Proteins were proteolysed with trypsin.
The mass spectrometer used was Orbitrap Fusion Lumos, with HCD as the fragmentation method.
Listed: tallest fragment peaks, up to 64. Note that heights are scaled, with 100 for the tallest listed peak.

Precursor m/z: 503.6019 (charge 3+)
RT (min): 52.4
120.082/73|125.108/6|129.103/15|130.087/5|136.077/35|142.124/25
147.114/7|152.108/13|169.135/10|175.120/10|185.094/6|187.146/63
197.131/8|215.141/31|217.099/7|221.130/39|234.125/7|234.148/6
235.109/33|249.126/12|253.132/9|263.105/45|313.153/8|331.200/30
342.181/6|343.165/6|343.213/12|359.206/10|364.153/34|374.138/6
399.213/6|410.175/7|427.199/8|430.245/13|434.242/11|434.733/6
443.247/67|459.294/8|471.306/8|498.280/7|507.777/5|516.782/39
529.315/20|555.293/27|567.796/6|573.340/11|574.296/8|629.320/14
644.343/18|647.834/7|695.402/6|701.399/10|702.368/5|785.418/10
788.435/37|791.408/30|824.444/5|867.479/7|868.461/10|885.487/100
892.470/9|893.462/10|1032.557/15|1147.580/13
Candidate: LTFDFPSQNKPSK (confidence 0.99)
Bond coverage: 11 of 12; Observed mass: 1507.784 Da; Order not fixed by the main ion series: L1-T2
Fragment annotation: 120.082 imm. F, 129.103 y1-H2O, 130.087 y1-NH3, 147.114 y1, 185.094 int(PS), 187.146 a2, 197.131 b2-H2O, 215.141 b2, 221.130 int(TF-CO), 234.148 y2, 235.109 int(FD-CO), 249.126 int(TF), 263.105 int(FD), 313.153 int(PSQ), 331.200 y3, 364.153 int(TFD), 410.175 int(FDF), 427.199 int(PSQN), 434.242 y8-H2O++, 434.733 y8-NH3++, 443.247 y8++, 459.294 y4, 507.777 y9-H2O++, 516.782 y9++, 555.293 int(PSQNK), 573.340 y5, 574.296 y10++, 629.320 b11-H2O++, 647.834 y11++, 701.399 y6, 788.435 y7, 867.479 y8-H2O, 868.461 y8-NH3, 885.487 y8, 1032.557 y9, 1147.580 y10